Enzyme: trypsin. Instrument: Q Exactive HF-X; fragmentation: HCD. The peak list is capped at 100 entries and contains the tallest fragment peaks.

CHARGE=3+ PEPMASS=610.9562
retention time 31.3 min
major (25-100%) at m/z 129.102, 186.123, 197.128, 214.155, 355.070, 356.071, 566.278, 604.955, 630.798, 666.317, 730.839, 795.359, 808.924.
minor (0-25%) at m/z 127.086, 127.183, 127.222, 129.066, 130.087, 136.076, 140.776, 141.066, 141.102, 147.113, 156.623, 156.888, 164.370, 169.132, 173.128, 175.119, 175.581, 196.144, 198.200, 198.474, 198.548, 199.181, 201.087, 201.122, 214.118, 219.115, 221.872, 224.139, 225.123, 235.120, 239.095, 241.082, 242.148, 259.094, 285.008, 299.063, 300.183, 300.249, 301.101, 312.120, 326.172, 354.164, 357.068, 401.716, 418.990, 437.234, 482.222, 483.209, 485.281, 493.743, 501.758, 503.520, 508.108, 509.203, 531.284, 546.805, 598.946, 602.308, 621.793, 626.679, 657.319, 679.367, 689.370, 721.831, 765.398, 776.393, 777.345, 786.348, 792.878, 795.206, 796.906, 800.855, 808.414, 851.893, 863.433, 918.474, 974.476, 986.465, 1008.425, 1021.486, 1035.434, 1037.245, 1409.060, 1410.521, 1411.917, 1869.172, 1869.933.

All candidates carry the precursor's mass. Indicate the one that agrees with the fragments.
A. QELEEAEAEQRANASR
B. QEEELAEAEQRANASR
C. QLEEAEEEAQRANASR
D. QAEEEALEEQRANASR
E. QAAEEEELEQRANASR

QLEEAEEEAQRANASR, labeled C.

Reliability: very strong
Peak labels:
mz,ion
604.955,parent-H2O+++
795.359,y14++
666.317,y12++
730.839,y13++
630.798,y11++
566.278,y10++
214.155,a2+
225.123,b2-NH3+
259.094,internal EE
175.119,y1+
501.758,y9++
786.348,y14-H2O++
224.139,b2-H2O+
851.893,y15++
241.082,internal EE-H2O
354.164,b3-NH3+
437.234,y8++
721.831,y13-H2O++
242.148,b2+
621.793,y11-H2O++
482.222,b4-H2O+
201.087,internal EA
483.209,b4-NH3+
401.716,y7++